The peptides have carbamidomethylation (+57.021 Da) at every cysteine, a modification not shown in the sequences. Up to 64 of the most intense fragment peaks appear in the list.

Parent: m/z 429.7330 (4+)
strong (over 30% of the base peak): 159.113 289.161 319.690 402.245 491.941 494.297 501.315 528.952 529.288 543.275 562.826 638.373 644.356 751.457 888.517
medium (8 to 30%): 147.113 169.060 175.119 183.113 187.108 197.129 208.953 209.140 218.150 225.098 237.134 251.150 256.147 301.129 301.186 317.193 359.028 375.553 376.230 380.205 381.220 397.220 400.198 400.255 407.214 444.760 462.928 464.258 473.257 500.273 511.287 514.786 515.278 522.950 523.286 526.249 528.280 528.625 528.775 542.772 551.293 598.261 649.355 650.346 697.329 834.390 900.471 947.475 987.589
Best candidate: GGQSVYHVHLHVLGGR
Reliability: near certain, 99%
Modified residues: none
Molecular formula: C76H118N26O20
Monoisotopic mass: 1714.9016 Da
Error: +0.8 ppm
Protein match: Adenosine 5'-monophosphoramidase HINT1 (HINT1, P49773)
Position in protein: 104-119
Organism: Homo sapiens
Measured neutral mass: 1714.903 Da
Ion assignments:
ion	m/z
y4	402.25
y5	501.32
y6	638.37
y11++	644.36
y3	289.16
internal SV-CO	159.11
y10++	562.83
y8	888.52
y13+++	491.94
y7	751.46
y6++	319.69
y9++	494.30
y8++	444.76
internal HV	237.13
y10+++	375.55
internal YH	301.13
y1	175.12
internal HV-CO	209.14
internal VYH	400.20
y12+++	462.93
y9	987.59
internal HL	251.15
y7++	376.23
internal SV	187.11
b3-H2O	225.10

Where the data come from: Sampled organism(s): Homo sapiens. Experimental condition: strain: NB4; material: cells; medium: RPMI-1640; method: label-free nanoLC-MS/MS, Q Exactive, Top10 HCD. MS/MS fragmentation: HCD.